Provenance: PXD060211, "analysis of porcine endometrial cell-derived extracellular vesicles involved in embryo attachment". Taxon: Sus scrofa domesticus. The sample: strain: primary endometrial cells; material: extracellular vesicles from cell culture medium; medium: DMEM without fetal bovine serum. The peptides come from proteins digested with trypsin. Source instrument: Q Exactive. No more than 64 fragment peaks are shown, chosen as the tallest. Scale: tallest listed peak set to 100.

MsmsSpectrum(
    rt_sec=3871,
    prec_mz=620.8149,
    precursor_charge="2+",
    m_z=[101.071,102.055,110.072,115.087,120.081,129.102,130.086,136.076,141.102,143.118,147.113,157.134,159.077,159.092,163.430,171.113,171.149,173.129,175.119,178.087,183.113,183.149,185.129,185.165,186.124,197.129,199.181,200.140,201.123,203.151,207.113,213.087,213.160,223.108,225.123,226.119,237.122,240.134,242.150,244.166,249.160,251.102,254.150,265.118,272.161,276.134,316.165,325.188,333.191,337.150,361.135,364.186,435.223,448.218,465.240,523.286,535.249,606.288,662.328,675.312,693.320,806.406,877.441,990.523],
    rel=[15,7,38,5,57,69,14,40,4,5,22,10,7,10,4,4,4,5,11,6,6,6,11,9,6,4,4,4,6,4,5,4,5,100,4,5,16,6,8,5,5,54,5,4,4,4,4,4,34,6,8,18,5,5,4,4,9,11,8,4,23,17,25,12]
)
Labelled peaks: 129.102 (y1-H2O+) | 130.086 (y1-NH3+) | 136.076 (imm. Y) | 147.113 (y1+) | 157.134 (internal LA-CO) | 159.077 (internal SA) | 159.092 (imm. W) | 173.129 (internal LS-CO) | 183.113 (internal LS-H2O) | 185.129 (internal LA) | 201.123 (internal LS) | 223.108 (a2+) | 251.102 (b2+) | 254.150 (internal ALS-H2O) | 272.161 (internal ALS) | 316.165 (y2-NH3+) | 333.191 (y2+) | 361.135 (internal SASD) | 364.186 (b3+) | 435.223 (b4+) | 448.218 (y3+) | 535.249 (y4+) | 606.288 (y5+) | 675.312 (y6-H2O+) | 693.320 (y6+) | 806.406 (y7+) | 877.441 (y8+) | 990.523 (y9+)
Candidate: SYLALSASDWK
Confidence: very high
Mods: none; Theoretical neutral mass: 1239.6136 Da; Mass error: +1.4 ppm; Share of listed intensity explained: 65%; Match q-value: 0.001; Measured neutral mass: 1239.615 Da; Cleavage: one end was not made by the enzyme